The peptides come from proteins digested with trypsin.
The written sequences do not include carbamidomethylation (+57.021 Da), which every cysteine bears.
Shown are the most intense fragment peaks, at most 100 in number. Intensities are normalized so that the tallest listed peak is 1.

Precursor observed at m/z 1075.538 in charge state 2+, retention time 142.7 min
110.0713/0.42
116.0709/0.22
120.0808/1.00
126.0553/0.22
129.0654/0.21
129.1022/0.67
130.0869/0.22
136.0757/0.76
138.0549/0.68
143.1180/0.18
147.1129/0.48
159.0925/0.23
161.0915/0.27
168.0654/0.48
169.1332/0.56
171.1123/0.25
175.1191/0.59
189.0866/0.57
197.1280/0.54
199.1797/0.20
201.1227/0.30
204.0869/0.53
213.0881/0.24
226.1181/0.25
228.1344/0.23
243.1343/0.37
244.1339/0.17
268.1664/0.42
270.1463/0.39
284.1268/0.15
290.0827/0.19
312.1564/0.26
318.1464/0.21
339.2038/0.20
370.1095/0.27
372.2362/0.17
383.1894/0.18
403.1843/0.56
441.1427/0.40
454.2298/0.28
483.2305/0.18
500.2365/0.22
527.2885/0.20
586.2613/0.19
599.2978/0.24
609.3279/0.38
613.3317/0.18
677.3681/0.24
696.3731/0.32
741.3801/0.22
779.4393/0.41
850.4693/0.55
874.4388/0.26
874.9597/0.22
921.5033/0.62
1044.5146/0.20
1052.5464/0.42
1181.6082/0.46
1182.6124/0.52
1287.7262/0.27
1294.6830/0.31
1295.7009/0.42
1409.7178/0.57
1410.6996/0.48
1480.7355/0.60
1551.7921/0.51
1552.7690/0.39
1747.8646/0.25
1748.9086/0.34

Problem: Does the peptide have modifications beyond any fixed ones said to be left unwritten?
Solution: Modifications to report: none.

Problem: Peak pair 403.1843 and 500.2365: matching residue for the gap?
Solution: The distance between the peaks is 97.0522, which fits the residue mass of proline (P), 97.0528.

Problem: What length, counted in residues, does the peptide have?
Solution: Length: 21 residues.

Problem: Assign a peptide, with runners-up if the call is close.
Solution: TSVDPVAADLEMAAGLSDIFK (99%)

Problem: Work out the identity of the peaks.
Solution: 147.1129 is y(1); 609.3279 is y(5); 779.4393 is y(7); 850.4693 is y(8); 921.5033 is y(9); 1052.5464 is y(10); 1181.6082 is y(11); 1294.6830 is y(12); 1409.7178 is y(13); 1480.7355 is y(14); 1551.7921 is y(15); 1747.8646 is y(17); 874.4388 is y(17)²⁺; 189.0866 is b(2); 403.1843 is b(4); 500.2365 is b(5); 599.2978 is b(6); 741.3801 is b(8); 129.1022 is y(1)-H2O; 130.0869 is y(1)-NH3; 270.1463 is b(3)-H2O; 161.0915 is a(2); 268.1664 is int(PVA); 312.1564 is int(VDP); 339.2038 is int(PVAA); 454.2298 is int(PVAAD); 120.0808 is immonium F; 1182.6124 is y(11)+i

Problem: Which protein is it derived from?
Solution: Coiled-coil domain-containing protein 127 (Ccdc127, Q3TC33), residues 194 to 214.

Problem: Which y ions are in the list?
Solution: y1, y5, y7, y8, y9, y10, y11, y12, y13, y14, y15 and y17.